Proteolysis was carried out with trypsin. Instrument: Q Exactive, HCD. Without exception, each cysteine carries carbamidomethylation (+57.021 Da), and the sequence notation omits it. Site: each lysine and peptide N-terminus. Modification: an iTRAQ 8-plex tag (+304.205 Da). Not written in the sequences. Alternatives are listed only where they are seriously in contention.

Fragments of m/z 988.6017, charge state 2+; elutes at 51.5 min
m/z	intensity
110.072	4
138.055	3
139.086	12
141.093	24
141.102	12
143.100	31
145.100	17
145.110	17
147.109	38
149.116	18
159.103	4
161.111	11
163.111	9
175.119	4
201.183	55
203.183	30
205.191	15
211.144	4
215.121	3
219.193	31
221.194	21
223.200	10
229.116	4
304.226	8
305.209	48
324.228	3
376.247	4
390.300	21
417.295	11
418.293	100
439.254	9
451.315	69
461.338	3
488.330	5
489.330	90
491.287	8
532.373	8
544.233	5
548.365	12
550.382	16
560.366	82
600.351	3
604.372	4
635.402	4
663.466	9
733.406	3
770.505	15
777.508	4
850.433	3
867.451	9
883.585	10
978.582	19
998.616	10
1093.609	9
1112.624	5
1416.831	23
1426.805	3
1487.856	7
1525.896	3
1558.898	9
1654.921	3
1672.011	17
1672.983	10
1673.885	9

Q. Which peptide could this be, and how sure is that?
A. IAAPLIDNSNLVK
Reliability: 0.99

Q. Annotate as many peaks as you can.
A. internal PL = 211.14, internal ID = 229.12, whole tag = 305.21, internal PLI = 324.23, a1 = 390.30, b1 = 418.29, internal PLID = 439.25, y1 = 451.32, a2 = 461.34, b2 = 489.33, a3 = 532.37, y2 = 550.38, b3 = 560.37, y3 = 663.47, b5 = 770.51, y4 = 777.51, b6 = 883.59, y6 = 978.58, b7 = 998.62, y7 = 1093.61, y10 = 1416.83, b11 = 1426.81, y11 = 1487.86, y12 = 1558.90

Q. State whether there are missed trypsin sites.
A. Missed sites: 0.

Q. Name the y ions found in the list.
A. y1, y2, y3, y4, y6, y7, y10, y11 and y12.

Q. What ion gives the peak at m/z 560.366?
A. Assignment for m/z 560.366: b3, i.e. the first 3 residues (IAA), charge 1+.

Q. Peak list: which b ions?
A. b1, b2, b3, b5, b6, b7 and b11.